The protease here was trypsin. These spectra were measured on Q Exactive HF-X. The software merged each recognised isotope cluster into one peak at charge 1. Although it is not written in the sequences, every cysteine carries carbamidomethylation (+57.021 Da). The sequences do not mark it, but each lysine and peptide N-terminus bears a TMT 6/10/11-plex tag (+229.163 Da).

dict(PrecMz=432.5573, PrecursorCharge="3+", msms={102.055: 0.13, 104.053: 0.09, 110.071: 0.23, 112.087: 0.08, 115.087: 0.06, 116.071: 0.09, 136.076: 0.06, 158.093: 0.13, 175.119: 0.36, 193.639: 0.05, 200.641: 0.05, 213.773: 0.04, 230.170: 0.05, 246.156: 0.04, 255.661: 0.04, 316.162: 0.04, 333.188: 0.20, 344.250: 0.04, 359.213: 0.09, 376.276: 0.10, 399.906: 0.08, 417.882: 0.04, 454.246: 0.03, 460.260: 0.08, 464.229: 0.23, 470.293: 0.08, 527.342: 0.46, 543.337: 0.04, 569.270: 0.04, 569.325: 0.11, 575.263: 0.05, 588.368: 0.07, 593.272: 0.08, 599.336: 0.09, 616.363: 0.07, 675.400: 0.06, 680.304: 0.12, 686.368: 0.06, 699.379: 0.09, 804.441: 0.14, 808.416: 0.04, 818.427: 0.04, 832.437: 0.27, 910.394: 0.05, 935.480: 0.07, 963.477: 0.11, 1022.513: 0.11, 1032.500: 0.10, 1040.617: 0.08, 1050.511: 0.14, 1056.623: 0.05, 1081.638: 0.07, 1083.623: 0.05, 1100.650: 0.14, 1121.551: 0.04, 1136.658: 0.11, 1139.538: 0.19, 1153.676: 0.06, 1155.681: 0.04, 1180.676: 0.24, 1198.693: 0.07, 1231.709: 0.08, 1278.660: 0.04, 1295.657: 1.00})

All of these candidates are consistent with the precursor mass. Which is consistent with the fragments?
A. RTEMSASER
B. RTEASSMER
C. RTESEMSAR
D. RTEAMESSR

Option C: RTESEMSAR.

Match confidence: 99%
Labelled peaks: 175.119 is y1 | 246.156 is y2 | 333.188 is y3 | 464.229 is y4 | 593.272 is y5 | 680.304 is y6 | 910.394 is y8 | 193.639 is b1++ | 616.363 is b3 | 832.437 is b5 | 963.477 is b6 | 1050.511 is b7 | 1121.551 is b8 | 158.093 is y1-NH3 | 316.162 is y3-NH3 | 575.263 is y5-H2O | 470.293 is b2-NH3 | 599.336 is b3-NH3 | 686.368 is b4-NH3 | 1032.500 is b7-H2O | 588.368 is a3 | 804.441 is a5 | 935.480 is a6 | 1022.513 is a7 | 1295.657 is prec | 102.055 is immonium E | 104.053 is immonium M | 112.087 is immonium R-NH3 | 230.170 is whole tag